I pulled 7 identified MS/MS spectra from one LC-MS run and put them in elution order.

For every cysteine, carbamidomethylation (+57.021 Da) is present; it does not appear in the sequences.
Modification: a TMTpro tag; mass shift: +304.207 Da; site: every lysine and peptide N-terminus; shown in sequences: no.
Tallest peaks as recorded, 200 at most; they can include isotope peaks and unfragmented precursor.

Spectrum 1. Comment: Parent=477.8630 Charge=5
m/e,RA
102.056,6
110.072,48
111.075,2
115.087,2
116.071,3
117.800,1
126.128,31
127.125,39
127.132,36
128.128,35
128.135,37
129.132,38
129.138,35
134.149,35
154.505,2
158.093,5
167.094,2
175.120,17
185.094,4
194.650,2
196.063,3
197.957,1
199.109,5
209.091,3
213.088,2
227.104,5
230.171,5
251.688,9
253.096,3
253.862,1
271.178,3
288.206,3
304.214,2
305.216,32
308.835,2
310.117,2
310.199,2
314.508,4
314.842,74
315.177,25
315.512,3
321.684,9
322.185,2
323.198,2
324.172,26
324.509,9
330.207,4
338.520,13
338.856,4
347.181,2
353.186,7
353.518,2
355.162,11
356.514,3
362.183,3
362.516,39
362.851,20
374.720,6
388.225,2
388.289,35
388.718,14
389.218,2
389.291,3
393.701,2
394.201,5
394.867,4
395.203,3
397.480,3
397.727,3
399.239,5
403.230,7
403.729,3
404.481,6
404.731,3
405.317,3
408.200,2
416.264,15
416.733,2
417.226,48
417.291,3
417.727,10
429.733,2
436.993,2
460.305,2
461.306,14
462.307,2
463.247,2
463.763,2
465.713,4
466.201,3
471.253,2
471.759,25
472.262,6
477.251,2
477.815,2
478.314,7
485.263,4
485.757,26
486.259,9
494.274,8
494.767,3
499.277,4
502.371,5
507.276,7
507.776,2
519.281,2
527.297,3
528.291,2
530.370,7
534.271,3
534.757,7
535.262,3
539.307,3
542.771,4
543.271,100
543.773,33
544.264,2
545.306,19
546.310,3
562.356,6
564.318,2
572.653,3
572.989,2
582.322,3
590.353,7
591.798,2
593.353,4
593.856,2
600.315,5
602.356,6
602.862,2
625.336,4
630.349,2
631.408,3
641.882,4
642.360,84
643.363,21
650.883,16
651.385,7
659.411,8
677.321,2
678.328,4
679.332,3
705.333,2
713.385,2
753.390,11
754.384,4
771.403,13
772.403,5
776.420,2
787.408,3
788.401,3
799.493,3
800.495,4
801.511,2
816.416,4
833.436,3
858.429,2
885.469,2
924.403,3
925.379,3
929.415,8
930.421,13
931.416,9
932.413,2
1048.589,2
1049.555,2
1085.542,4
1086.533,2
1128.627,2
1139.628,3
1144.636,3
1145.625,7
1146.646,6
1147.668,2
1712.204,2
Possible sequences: {"RGEEGHDPKEPEQLR": "firm"}
Error: +3.9 ppm
Matched intensity: 66%
Bond coverage: 11 of 14
Explained peaks: imm E at 102.056 | imm H at 110.072 | imm H M+1 at 111.075 | tag reporter at 126.128 | tag reporter at 127.125 | tag reporter at 127.132 | tag reporter at 128.128 | tag reporter at 128.135 | tag reporter at 129.132 | tag reporter at 129.138 | tag reporter at 134.149 | y1-NH3 at 158.093 | y1 at 175.120 | internal DP-CO at 185.094 | internal EP-CO at 199.109 | internal EP-H2O at 209.091 | internal DP at 213.088 | internal EP at 227.104 | internal HD at 253.096 | y2-NH3 at 271.178 | y2 at 288.206 | whole tag at 305.216 | internal GHD at 310.117 | y5++ at 321.684 | y5++ M+1 at 322.185 | b6+++ at 324.172 | b6+++ M+1 at 324.509 | internal PEQ at 355.162 | b7+++ at 362.516 | b7+++ M+1 at 362.851 | b4++ at 388.718 | b4++ M+1 at 389.218 | b8+++ at 394.867 | b8+++ M+1 at 395.203 | y3-NH3 at 399.239 | y3 at 416.264 | b5++ at 417.226 | b5++ M+1 at 417.727 | b6++ at 485.757 | b6++ M+1 at 486.259 | y4-H2O at 527.297 | b7-H2O++ at 534.271 | b7-NH3++ at 534.757 | b7-NH3++ M+1 at 535.262 | b7++ at 543.271 | b7++ M+1 at 543.773 | y4 at 545.306 | y4 M+1 at 546.310 | internal KE at 562.356 | b8++ at 591.798 | y7-H2O++ at 593.353 | y7-H2O++ M+1 at 593.856 | y7++ at 602.356 | y7++ M+1 at 602.862 | y5-NH3 at 625.336 | y8-H2O++ at 641.882 | y5 at 642.360 | y5 M+1 at 643.363 | y8++ at 650.883 | y8++ M+1 at 651.385 | internal PKE at 659.411 | y6-H2O at 753.390 | y6 at 771.403 | y6 M+1 at 772.403 | b4 at 776.420 | b5-NH3 at 816.416 | b13++ at 1049.555 | b7 at 1085.542

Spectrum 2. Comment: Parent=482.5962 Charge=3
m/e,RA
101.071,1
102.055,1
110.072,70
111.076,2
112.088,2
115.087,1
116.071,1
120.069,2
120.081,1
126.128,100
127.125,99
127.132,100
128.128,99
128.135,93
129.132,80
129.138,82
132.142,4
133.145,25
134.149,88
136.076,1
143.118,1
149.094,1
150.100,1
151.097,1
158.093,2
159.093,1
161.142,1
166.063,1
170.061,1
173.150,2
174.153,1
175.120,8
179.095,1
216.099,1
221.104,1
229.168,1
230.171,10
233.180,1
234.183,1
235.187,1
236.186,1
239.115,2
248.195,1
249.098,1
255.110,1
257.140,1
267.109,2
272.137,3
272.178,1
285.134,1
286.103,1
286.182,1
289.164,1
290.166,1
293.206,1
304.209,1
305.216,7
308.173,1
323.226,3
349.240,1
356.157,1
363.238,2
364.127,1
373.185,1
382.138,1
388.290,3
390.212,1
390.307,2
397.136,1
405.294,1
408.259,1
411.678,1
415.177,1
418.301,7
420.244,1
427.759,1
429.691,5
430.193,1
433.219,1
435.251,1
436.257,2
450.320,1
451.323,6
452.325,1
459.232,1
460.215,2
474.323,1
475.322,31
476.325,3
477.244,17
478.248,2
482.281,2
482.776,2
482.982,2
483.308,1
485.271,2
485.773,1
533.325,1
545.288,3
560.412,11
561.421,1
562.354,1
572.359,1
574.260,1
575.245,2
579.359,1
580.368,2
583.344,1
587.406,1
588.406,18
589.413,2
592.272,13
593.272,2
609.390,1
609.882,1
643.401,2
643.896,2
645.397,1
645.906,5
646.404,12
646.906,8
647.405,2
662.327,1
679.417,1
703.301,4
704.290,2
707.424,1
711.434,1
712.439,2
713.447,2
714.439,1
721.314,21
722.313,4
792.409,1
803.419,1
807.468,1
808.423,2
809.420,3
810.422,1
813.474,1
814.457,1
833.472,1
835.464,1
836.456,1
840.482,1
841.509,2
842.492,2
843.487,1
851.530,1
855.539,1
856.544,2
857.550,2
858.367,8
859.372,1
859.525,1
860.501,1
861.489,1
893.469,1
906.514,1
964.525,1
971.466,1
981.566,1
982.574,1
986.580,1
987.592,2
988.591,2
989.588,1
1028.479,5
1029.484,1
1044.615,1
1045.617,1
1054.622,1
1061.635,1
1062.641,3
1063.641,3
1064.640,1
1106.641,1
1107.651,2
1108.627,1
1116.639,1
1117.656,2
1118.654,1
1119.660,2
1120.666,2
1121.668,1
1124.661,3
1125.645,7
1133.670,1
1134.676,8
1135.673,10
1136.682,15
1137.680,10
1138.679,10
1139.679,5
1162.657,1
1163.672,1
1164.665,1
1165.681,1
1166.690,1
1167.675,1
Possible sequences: {"LGIHEDSTNR": "firm"}
Error: +5.0 ppm
Matched intensity: 80%
Bond coverage: 9 of 9
Explained peaks: imm E at 102.055 | imm H at 110.072 | imm H M+1 at 111.076 | imm R-NH3 at 112.088 | tag reporter at 126.128 | tag reporter at 127.125 | tag reporter at 127.132 | tag reporter at 128.128 | tag reporter at 128.135 | tag reporter at 129.132 | tag reporter at 129.138 | tag reporter at 132.142 | tag reporter at 133.145 | tag reporter at 134.149 | y1-NH3 at 158.093 | y1 at 175.120 | internal TN at 216.099 | internal HE-CO at 239.115 | internal HE-H2O at 249.098 | internal HE at 267.109 | y2-NH3 at 272.137 | y2 at 289.164 | whole tag at 305.216 | internal GIH at 308.173 | b4++ at 363.238 | internal HED-H2O at 364.127 | y3-NH3 at 373.185 | internal HED at 382.138 | y3 at 390.212 | a1 at 390.307 | b1 at 418.301 | b5++ at 427.759 | y7++ at 429.691 | y7++ M+1 at 430.193 | y4-H2O at 459.232 | y4-NH3 at 460.215 | b2 at 475.322 | b2 M+1 at 476.325 | y4 at 477.244 | y4 M+1 at 478.248 | b6++ at 485.271 | b6++ M+1 at 485.773 | a3 at 560.412 | a3 M+1 at 561.421 | y5-H2O at 574.260 | y5-NH3 at 575.245 | b3 at 588.406 | b3 M+1 at 589.413 | y5 at 592.272 | y5 M+1 at 593.272 | y6-H2O at 703.301 | y6-NH3 at 704.290 | y6 at 721.314 | y6 M+1 at 722.313 | y7 at 858.367 | y7 M+1 at 859.372 | y8 at 971.466 | y9 at 1028.479 | y9 M+1 at 1029.484

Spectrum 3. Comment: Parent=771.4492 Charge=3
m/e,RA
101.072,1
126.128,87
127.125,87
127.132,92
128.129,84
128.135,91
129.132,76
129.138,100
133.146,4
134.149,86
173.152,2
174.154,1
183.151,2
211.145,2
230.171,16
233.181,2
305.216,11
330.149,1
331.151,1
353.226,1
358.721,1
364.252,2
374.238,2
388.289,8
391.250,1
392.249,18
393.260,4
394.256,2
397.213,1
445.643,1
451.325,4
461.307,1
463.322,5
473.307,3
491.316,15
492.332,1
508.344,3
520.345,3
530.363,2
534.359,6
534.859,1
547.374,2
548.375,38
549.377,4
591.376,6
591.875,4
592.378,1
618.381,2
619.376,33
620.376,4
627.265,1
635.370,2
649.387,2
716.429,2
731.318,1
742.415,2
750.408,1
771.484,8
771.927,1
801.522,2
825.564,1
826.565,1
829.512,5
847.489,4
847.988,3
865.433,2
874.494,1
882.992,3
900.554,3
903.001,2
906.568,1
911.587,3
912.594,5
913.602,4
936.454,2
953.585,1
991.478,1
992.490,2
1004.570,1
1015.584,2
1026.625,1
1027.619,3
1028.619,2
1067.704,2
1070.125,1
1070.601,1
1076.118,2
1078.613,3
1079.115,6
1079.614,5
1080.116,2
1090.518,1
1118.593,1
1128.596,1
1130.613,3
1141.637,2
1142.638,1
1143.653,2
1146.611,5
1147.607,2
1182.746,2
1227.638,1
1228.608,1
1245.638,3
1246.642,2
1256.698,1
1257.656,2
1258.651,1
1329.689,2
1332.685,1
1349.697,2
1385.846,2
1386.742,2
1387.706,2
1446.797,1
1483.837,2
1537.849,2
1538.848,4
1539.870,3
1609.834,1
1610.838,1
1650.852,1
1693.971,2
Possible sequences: {"SVQPLADDDSKPK": "firm"}
Error: +2.3 ppm
Matched intensity: 85%
Bond coverage: 12 of 12
Explained peaks: imm Q at 101.072 | tag reporter at 126.128 | tag reporter at 127.125 | tag reporter at 127.132 | tag reporter at 128.129 | tag reporter at 128.135 | tag reporter at 129.132 | tag reporter at 129.138 | tag reporter at 133.146 | tag reporter at 134.149 | internal PL-CO at 183.151 | internal PL at 211.145 | whole tag at 305.216 | a1 at 364.252 | b1 at 392.249 | internal PLAD at 397.213 | y1 at 451.325 | a2 at 463.322 | b2-H2O at 473.307 | b2 at 491.316 | internal SK at 520.345 | y2-H2O at 530.363 | y4++ at 534.359 | y4++ M+1 at 534.859 | y2 at 548.375 | y2 M+1 at 549.377 | a3 at 591.376 | a3 M+1 at 592.378 | b3 at 619.376 | b3 M+1 at 620.376 | internal PLADDD at 627.265 | internal DSK at 635.370 | y6++ at 649.387 | b4 at 716.429 | y8++ at 742.415 | a5 at 801.522 | b5 at 829.512 | y10++ at 847.489 | y10++ M+1 at 847.988 | b11++ at 882.992 | b6 at 900.554 | y11-NH3++ at 903.001 | b7 at 1015.584 | y4 at 1067.704 | b8 at 1130.613 | y5 at 1182.746 | b9-H2O at 1227.638 | b9-NH3 at 1228.608 | b9 at 1245.638 | b9 M+1 at 1246.642 | b10 at 1332.685 | y8 at 1483.837 | y10 at 1693.971

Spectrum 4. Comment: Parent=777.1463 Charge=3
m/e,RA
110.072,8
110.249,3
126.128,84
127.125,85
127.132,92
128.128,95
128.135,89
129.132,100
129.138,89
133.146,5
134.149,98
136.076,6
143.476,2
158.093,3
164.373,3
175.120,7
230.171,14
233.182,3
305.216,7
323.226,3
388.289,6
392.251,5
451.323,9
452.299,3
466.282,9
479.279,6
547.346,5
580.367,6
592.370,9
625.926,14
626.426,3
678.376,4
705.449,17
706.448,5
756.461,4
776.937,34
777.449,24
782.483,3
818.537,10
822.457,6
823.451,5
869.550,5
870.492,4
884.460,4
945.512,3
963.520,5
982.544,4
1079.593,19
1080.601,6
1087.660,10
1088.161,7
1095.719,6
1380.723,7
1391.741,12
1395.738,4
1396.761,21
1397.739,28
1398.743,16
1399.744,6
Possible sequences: {"SSILIKPSESVEK": "firm"}
Error: +3.6 ppm
Matched intensity: 76%
Bond coverage: 10 of 12
Explained peaks: tag reporter at 126.128 | tag reporter at 127.125 | tag reporter at 127.132 | tag reporter at 128.128 | tag reporter at 128.135 | tag reporter at 129.132 | tag reporter at 129.138 | tag reporter at 133.146 | tag reporter at 134.149 | whole tag at 305.216 | b1 at 392.251 | y1 at 451.323 | b2 at 479.279 | y2 at 580.367 | b3 at 592.370 | b6++ at 625.926 | b6++ M+1 at 626.426 | b4 at 705.449 | b4 M+1 at 706.448 | y8++ at 756.461 | b9++ at 782.483 | b5 at 818.537 | y10++ at 869.550 | y6 at 982.544 | y7 at 1079.593 | y7 M+1 at 1080.601

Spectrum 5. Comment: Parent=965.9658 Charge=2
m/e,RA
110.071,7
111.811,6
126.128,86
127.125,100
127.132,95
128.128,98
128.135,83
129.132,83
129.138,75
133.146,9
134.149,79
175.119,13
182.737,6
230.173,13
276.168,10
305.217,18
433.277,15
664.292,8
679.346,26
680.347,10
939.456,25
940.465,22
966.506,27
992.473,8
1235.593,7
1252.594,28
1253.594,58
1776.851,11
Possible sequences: {"QMDPTDFVNSSETR": "good"}
Error: +5.6 ppm
Matched intensity: 86%
Bond coverage: 5 of 13
Explained peaks: tag reporter at 126.128 | tag reporter at 127.125 | tag reporter at 127.132 | tag reporter at 128.128 | tag reporter at 128.135 | tag reporter at 129.132 | tag reporter at 129.138 | tag reporter at 133.146 | tag reporter at 134.149 | y1 at 175.119 | y2 at 276.168 | whole tag at 305.217 | b1 at 433.277 | b3 at 679.346 | b3 M+1 at 680.347 | y8 at 939.456 | y8 M+1 at 940.465 | b6 at 992.473 | y11 at 1252.594

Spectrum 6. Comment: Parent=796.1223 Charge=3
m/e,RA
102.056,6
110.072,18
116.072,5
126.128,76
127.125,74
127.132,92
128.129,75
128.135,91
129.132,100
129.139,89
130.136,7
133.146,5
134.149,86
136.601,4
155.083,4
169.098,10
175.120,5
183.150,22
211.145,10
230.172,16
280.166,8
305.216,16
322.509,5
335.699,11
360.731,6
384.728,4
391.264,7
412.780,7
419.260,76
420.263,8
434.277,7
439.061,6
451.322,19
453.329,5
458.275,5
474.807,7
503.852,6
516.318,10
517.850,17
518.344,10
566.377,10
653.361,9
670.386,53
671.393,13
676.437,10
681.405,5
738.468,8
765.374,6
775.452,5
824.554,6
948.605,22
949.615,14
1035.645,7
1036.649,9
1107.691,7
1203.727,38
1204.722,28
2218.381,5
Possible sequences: {"NPPGPISSEPASPLHTIVIR": "good"}
Error: +4.6 ppm
Matched intensity: 85%
Bond coverage: 8 of 19
Explained peaks: imm E at 102.056 | imm H at 110.072 | tag reporter at 126.128 | tag reporter at 127.125 | tag reporter at 127.132 | tag reporter at 128.129 | tag reporter at 128.135 | tag reporter at 129.132 | tag reporter at 129.139 | tag reporter at 130.136 | tag reporter at 133.146 | tag reporter at 134.149 | internal PG at 155.083 | internal PA at 169.098 | y1 at 175.120 | internal PI-CO at 183.150 | internal PI at 211.145 | whole tag at 305.216 | y6-H2O++ at 360.731 | a1 at 391.264 | b1 at 419.260 | b1 M+1 at 420.263 | y8++ at 474.807 | b2 at 516.318 | b4-NH3 at 653.361 | b4 at 670.386 | b4 M+1 at 671.393 | y6 at 738.468 | y8 at 948.605 | y8 M+1 at 949.615 | y9 at 1035.645 | y9 M+1 at 1036.649 | y11 at 1203.727 | y11 M+1 at 1204.722

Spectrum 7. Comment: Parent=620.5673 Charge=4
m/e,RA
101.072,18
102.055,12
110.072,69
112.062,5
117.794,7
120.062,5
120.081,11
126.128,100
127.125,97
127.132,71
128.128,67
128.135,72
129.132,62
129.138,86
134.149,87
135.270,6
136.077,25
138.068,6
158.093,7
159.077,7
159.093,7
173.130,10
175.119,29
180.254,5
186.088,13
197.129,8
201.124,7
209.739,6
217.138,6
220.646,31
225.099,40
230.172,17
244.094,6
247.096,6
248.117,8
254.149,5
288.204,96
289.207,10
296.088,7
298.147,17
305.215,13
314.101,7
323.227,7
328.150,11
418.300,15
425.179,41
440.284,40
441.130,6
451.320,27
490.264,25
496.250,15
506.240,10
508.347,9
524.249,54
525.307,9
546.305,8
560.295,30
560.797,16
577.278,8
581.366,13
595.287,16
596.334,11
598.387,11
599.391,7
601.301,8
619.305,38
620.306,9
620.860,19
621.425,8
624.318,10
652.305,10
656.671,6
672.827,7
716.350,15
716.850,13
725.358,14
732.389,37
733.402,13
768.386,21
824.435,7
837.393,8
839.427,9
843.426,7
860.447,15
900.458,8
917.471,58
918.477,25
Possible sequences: {"HSAEVAGYQDSIGQLESDLR": "good"}
Error: +3.6 ppm
Matched intensity: 64%
Bond coverage: 9 of 19
Explained peaks: imm Q at 101.072 | imm E at 102.055 | imm H at 110.072 | tag reporter at 126.128 | tag reporter at 127.125 | tag reporter at 127.132 | tag reporter at 128.128 | tag reporter at 128.135 | tag reporter at 129.132 | tag reporter at 129.138 | tag reporter at 134.149 | imm Y at 136.077 | y1-NH3 at 158.093 | internal SA at 159.077 | internal SI-CO at 173.130 | y1 at 175.119 | internal GQ at 186.088 | internal SI at 201.124 | internal QD at 244.094 | y2 at 288.204 | y2 M+1 at 289.207 | whole tag at 305.215 | y4 at 490.264 | b8++ at 560.295 | b8++ M+1 at 560.797 | y5-H2O at 601.301 | b9++ at 624.318 | b10-H2O++ at 672.827 | b11-H2O++ at 716.350 | b11-H2O++ M+1 at 716.850 | b11++ at 725.358 | y6 at 732.389 | y7-NH3 at 843.426 | y7 at 860.447 | y8 at 917.471 | y8 M+1 at 918.477

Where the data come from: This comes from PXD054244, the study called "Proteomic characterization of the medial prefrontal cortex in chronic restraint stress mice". The specimen is from Mus musculus. Chronic restraint stress was used to model depression in mice, and proteins of the medial prefrontal cortex were compared between stressed and control mice by TMT-labelled quantitative proteomics. Differential proteins were analysed for functional enrichment, pointing to synaptic function, autophagy and Wnt2b/beta-catenin signalling. Recorded for this sample: material: medial prefrontal cortex. Proteolysis was carried out with trypsin. The instrument used was Orbitrap Fusion Lumos.